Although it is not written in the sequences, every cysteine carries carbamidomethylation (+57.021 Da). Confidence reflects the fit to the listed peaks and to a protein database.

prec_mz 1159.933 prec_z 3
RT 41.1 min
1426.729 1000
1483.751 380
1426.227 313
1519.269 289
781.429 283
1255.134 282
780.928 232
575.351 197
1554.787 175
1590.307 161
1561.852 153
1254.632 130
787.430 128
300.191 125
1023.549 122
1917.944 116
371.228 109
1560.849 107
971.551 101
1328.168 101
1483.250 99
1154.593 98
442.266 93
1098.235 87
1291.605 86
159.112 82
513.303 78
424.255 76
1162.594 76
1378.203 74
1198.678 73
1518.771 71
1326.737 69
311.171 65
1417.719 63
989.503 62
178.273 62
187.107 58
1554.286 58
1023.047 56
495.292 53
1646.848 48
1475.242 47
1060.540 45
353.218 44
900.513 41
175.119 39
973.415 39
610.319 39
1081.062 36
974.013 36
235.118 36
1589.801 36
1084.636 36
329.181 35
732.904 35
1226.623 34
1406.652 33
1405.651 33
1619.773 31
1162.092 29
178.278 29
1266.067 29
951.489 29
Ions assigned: 175.12 y1; 575.35 y5; 787.43 y7; 900.51 y8; 971.55 y9; 1084.64 y10; 1198.68 y11; 1326.74 y12; 1560.85 y14; 780.93 y14(2+); 1023.05 y18(2+); 1162.09 y20(2+); 1254.63 y22(2+); 1328.17 y23(2+); 1426.23 y25(2+); 1483.25 y26(2+); 1518.77 y27(2+); 1554.29 y28(2+); 1589.80 y29(2+); 187.11 b2; 300.19 b3; 371.23 b4; 442.27 b5; 513.30 b6; 1917.94 b18; 1417.72 y25-NH3(2+); 353.22 b4-H2O; 424.26 b5-H2O; 495.29 b6-H2O; 610.32 b7-NH3; 159.11 a2; 235.12 PH internal; 311.17 NPV internal; 781.43 y14(2+) 13C; 1023.55 y18(2+) 13C; 1162.59 y20(2+) 13C; 1255.13 y22(2+) 13C; 1426.73 y25(2+) 13C; 1554.79 y28(2+) 13C; 1561.85 y14 13C
Possible sequences:
#1 SVIAAANPVFGQYDVNRDPHQNIALPDSLLSR 0.99
PTMs: none; Chemical formula: C153H241N45O48; Calculated monoisotopic mass: 3476.7801 Da; Bond coverage: 19 of 31; Source protein: DNA replication licensing factor MCM3 (MCM3, P24279); Position in protein: 511-542; Organism: Saccharomyces cerevisiae; Observed mass: 3476.777 Da; Cleavage: one end was not made by the enzyme

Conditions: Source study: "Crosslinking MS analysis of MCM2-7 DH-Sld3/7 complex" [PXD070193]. Origin (species): Saccharomyces cerevisiae. Experimental condition: run type: fraction series; material: purified MCM2-7 double hexamer-Sld3/Sld7 protein complex; treatment: BS3 crosslinking; dose: 5 mM BS3; extract: tryptic peptides, size exclusion enriched crosslinked peptides; fraction: SEC fraction 6. The protease used was trypsin. Spectrometer: Orbitrap Fusion Lumos.